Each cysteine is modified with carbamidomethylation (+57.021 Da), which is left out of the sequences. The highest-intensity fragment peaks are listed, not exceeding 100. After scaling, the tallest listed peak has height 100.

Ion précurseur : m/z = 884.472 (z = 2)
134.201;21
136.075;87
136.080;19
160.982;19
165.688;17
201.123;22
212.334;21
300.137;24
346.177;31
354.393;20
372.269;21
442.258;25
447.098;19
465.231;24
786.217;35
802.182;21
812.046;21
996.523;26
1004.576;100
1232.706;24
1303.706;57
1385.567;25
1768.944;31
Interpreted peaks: 136.08 (immonium Y) | 201.12 (b2) | 300.14 (int. PMA) | 346.18 (b3-H2O) | 465.23 (b4) | 1004.58 (y9) | 1303.71 (y12)
Proposed peptide: VTYTPMAPGNYLISIK, about even, 60% or none of these, about even, 40%
Observed mass: 1766.929 Da

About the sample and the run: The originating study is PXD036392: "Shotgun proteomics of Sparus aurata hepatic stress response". Organism of origin: Sparus aurata. Digestion was done with trypsin. The data come from Q Exactive.